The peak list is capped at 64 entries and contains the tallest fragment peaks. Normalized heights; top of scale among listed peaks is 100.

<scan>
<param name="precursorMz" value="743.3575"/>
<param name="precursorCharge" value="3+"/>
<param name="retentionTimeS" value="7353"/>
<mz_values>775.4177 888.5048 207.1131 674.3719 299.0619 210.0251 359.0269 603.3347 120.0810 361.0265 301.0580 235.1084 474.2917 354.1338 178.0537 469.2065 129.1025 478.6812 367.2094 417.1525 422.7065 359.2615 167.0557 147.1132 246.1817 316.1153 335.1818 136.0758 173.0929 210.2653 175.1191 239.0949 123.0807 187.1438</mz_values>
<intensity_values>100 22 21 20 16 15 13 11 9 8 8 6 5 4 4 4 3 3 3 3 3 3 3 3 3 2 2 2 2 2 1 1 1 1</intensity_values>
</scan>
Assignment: SFEELDKDGDGFITAEDLVK
Confidence: good, 90%
Runners-up: -
Monoisotopic mass: 2227.0532 Da
Precursor error: -1.1 ppm
Intensity explained: 68%
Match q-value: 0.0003
Protein match: Calcium-dependent protein kinase (CHLRE_13g571700v5, A8HSJ3)
Residues: 448-467
Protein's organism: Chlamydomonas reinhardtii
Residues whose order the peaks leave open: S1-F2, E3-F12
Interpreted peaks:
m/z 120.0810: imm. F
m/z 129.1025: y1-H2O
m/z 147.1132: y1
m/z 173.0929: TA internal
m/z 207.1131: a2
m/z 235.1084: b2
m/z 246.1817: y2
m/z 316.1153: AED internal
m/z 359.2615: y3
m/z 474.2917: y4
m/z 603.3347: y5
m/z 674.3719: y6
m/z 775.4177: y7
m/z 888.5048: y8

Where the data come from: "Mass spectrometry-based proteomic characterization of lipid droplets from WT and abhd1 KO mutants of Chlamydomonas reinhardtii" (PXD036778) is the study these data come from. Organism: Chlamydomonas reinhardtii. Protein cleavage by trypsin. Instrument: Q Exactive HF.